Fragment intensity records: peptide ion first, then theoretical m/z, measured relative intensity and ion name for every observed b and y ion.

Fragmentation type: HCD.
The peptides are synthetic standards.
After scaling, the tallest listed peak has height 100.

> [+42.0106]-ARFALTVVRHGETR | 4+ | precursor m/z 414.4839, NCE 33
175.119	17	y1
270.156	32	b2
276.167	51	y2
300.148	9	y5++
318.514	4	y8+++
352.197	3	y9+++
378.199	4	y6++
405.209	2	y3
417.224	43	b3
427.733	68	y7++
462.231	13	y4
477.267	63	y8++
488.262	100	b4
527.791	92	y9++
584.333	11	y10++
599.290	18	y5
601.346	33	b5
702.393	6	b6

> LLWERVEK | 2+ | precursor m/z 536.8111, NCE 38
147.113	8	y1
227.175	7	b2
276.155	2	y2
375.224	1	y3
423.727	9	y6++
480.269	14	y7++
531.325	11	y4
660.367	25	y5
698.398	5	b5
846.447	100	y6
926.509	4	b7
959.531	23	y7

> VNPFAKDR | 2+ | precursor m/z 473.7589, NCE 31
175.119	26	y1
214.119	21	b2
290.146	5	y2
318.677	11	y5++
367.203	100	y6++
418.241	8	y3
424.225	11	y7++
489.278	34	y4
636.346	29	y5
733.399	95	y6
847.442	4	y7